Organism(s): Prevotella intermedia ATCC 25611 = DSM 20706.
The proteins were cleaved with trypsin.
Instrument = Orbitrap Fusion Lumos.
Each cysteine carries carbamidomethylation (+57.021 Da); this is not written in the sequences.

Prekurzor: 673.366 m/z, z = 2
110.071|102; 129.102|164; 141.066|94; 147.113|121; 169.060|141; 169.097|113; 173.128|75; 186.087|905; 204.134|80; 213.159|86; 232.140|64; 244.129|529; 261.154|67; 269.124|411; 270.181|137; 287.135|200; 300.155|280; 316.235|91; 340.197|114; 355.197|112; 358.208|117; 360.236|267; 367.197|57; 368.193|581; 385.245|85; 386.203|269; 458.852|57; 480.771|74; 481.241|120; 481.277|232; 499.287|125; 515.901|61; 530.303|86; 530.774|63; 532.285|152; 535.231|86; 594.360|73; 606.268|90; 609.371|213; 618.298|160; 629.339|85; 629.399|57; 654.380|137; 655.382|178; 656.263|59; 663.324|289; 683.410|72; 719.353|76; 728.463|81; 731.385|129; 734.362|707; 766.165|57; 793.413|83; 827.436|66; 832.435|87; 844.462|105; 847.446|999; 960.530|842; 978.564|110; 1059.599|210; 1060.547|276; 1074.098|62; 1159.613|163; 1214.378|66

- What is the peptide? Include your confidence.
  1. GGATVILAMGDGRK, 0.99

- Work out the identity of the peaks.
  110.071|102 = ?; 129.102|164 = y1-H2O; 141.066|94 = ?; 147.113|121 = y1; 169.060|141 = ?; 169.097|113 = ?; 173.128|75 = ?; 186.087|905 = b3; 204.134|80 = ?; 213.159|86 = int VI; 232.140|64 = ?; 244.129|529 = ?; 261.154|67 = ?; 269.124|411 = b4-H2O; 270.181|137 = ?; 287.135|200 = b4; 300.155|280 = ?; 316.235|91 = ?; 340.197|114 = ?; 355.197|112 = ?; 358.208|117 = a5; 360.236|267 = y3; 367.197|57 = ?; 368.193|581 = b5-H2O; 385.245|85 = int ATVI; 386.203|269 = b5; 458.852|57 = ?; 480.771|74 = y9^2; 481.241|120 = ?; 481.277|232 = b6-H2O; 499.287|125 = b6; 515.901|61 = ?; 530.303|86 = y10^2; 530.774|63 = ?; 532.285|152 = y5; 535.231|86 = ?; 594.360|73 = b7-H2O; 606.268|90 = ?; 609.371|213 = ?; 618.298|160 = ?; 629.339|85 = ?; 629.399|57 = ?; 654.380|137 = ?; 655.382|178 = ?; 656.263|59 = ?; 663.324|289 = y6; 683.410|72 = b8; 719.353|76 = ?; 728.463|81 = ?; 731.385|129 = ?; 734.362|707 = y7; 766.165|57 = ?; 793.413|83 = ?; 827.436|66 = ?; 832.435|87 = ?; 844.462|105 = ?; 847.446|999 = y8; 960.530|842 = y9; 978.564|110 = ?; 1059.599|210 = y10; 1060.547|276 = ?; 1074.098|62 = ?; 1159.613|163 = ?; 1214.378|66 = ?
Another precursor seems to contribute: GQVSELLHNYGK (2+), giving y2 204.134, y3 367.197, y4 481.241, y5 618.298, y6 731.385, y9 1060.547, y10 1159.613